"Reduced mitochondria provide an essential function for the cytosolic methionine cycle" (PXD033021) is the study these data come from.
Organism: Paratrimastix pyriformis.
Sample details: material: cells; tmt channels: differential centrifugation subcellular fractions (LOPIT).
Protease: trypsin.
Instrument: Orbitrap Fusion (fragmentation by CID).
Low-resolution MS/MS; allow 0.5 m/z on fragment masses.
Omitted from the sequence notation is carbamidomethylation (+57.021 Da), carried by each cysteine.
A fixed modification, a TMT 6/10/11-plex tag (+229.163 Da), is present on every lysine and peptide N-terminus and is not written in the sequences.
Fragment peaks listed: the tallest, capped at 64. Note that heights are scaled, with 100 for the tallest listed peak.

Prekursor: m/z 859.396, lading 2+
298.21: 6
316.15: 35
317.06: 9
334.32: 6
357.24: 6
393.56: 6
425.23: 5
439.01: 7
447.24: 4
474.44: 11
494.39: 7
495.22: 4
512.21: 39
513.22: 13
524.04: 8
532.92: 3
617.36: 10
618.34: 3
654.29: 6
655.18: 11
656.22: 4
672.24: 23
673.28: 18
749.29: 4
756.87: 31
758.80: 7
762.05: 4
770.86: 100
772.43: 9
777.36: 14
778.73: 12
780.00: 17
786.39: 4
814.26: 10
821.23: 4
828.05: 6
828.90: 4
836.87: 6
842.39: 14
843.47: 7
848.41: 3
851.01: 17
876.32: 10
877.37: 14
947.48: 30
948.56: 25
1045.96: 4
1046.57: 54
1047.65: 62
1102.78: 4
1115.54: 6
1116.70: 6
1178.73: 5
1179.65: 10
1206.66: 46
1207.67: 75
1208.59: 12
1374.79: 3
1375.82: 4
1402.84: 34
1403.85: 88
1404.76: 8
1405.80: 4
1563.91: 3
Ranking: {"GCGLCVAVCPVHC": "99%"}
Chemical formula: C67[13C]4H117N20[15N]O20S4 | Monoisotopic mass: 1716.7771 Da | Matched intensity: 45% | Bonds covered: 9 of 12 | Cleavage: one end was not made by the enzyme | Stretches of unproven order: G1-C2, G3-L4, P10-V11
Identified fragments: 316.15 (y2 +HC), 512.21 (y4 +PV), 672.24 (y5 +C), 842.39 (y7 +AV), 447.24 (b2 +GC), 617.36 (b4 +GL), 777.36 (b5 +C), 876.32 (b6 +V), 947.48 (b7 +A), 1046.57 (b8 +V), 1206.66 (b9 +C), 1402.84 (b11 +PV), 770.86 (b12 2+ +H), 298.21 (y2-H2O), 654.29 (y5-H2O), 749.29 (a5), 848.41 (a6), 1374.79 (a11), 513.22 (y4 iso1), 618.34 (b4 iso1), 843.47 (y7 iso1)